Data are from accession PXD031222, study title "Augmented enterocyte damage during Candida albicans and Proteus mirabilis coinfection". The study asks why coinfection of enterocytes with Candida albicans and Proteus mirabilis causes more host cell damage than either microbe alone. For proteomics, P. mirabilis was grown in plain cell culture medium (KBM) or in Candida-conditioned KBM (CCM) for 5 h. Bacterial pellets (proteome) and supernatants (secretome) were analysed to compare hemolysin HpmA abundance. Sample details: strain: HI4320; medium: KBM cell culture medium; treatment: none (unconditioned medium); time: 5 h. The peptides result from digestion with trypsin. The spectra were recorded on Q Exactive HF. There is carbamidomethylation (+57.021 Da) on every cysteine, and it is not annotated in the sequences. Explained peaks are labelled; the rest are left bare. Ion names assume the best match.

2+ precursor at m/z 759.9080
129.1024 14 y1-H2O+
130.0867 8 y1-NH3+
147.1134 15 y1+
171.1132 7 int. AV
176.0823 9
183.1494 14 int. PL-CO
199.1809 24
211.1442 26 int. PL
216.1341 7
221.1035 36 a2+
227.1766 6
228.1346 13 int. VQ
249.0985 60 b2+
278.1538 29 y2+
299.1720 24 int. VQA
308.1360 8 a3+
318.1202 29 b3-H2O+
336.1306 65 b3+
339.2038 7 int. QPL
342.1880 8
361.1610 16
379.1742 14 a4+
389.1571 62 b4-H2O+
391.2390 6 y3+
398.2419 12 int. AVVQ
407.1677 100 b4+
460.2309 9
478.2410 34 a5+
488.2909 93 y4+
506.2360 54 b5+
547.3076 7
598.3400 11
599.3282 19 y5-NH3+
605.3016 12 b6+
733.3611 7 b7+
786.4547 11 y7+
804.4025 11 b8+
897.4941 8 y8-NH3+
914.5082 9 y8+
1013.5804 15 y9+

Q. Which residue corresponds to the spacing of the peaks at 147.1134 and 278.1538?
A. The interval measures 131.0404 and matches methionine (M), residue mass 131.0405.

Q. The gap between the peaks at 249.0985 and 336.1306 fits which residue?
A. It works out to 87.0321, which fits serine (S) (residue mass 87.0320).

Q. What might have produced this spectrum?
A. (pyro)-QHSAVVQAVQPLMK, very high

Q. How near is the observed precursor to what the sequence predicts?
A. From the calculated m/z, 759.9085, an error of -0.6 ppm follows.

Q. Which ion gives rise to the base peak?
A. That peak, m/z 407.1677, is b4+: the first 4 residues (QHSA), charge 1+.

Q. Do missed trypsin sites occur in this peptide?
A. Zero.